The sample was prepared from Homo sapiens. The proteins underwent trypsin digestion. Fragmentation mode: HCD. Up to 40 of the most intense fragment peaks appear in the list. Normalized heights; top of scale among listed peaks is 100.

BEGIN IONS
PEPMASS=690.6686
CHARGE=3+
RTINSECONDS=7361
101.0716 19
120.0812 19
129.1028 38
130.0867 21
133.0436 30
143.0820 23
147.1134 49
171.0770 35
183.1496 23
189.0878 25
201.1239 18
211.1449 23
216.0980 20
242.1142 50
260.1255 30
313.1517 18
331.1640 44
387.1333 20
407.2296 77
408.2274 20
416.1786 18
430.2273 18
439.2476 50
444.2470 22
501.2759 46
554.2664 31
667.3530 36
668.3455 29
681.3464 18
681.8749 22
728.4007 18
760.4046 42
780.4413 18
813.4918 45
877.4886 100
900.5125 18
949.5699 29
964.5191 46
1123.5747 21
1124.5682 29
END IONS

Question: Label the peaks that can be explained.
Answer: 877.4886 [y7]; 407.2296 [y3]; 242.1142 [b3-H2O]; 439.2476 [y7 2+]; 147.1134 [y1]; 964.5191 [y8]; 813.4918 [y7-CH4SO]; 331.1640 [b4]; 129.1028 [y1-H2O]; 667.3530 [y5]; 171.0770 [b2-H2O]; 554.2664 [y4]; 260.1255 [b3]; 133.0436 [imm. C(cam)]; 189.0878 [b2]; 183.1496 [int PI-CO]; 143.0820 [int AA]; 211.1449 [int PI]; 444.2470 [b5]; 130.0867 [y1-NH3]; 201.1239 [int LS]; 780.4413 [y6]; 313.1517 [b4-H2O]

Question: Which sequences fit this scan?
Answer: STAALSGEAASC(cam)SPIIM(ox)PYK
How sure: high
Other contenders: n/a